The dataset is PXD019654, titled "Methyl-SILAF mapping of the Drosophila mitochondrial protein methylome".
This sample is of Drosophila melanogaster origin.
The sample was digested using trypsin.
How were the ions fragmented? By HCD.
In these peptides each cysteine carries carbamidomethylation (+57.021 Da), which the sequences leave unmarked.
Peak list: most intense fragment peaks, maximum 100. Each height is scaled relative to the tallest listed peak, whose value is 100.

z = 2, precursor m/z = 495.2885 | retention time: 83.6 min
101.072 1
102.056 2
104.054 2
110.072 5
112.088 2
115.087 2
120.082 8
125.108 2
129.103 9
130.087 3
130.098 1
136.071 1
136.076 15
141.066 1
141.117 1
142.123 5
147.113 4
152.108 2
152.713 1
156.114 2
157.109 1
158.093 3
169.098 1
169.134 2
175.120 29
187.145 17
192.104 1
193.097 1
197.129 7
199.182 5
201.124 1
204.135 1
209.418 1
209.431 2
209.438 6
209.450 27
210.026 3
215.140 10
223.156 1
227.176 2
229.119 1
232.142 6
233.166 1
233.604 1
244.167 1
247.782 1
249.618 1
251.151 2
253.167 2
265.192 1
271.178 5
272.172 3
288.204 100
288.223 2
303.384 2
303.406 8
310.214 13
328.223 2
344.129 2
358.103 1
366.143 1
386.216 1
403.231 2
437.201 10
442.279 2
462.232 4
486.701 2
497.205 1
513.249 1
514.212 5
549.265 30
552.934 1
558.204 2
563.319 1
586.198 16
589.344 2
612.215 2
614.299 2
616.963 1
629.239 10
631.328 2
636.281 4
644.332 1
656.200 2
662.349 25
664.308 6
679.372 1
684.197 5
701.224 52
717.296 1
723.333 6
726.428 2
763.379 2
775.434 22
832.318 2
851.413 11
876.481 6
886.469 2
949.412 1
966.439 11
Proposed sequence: LTLLSTEGR
Match confidence: secure
Next best: none in contention
Elemental formula: C42H76N12O15 | Precursor mass error: +7.2 ppm | Share of listed intensity explained: 30% | Bond coverage: 7 of 8 | Protein match: Beta galactosidase, isoform A (Gal, Q9VMJ5) | Protein positions: 403-411 | Species: Drosophila melanogaster
Peak assignments: {"102.056": "immonium E", "112.088": "immonium R-NH3", "157.109": "y1-H2O", "158.093": "y1-NH3", "175.120": "y1", "187.145": "a2", "197.129": "b2-H2O", "215.140": "b2", "232.142": "y2", "310.214": "b3-H2O", "328.223": "b3", "462.232": "y4", "549.265": "y5", "644.332": "y6-H2O", "662.349": "y6", "775.434": "y7", "876.481": "y8"}
Likely interfering peptide: HLDELDVDYNPR, charge 3, m/z 495.91; its peaks: b2 251.151, y2 272.172, y3 386.216, y5 664.308, b6 723.333, y6 763.379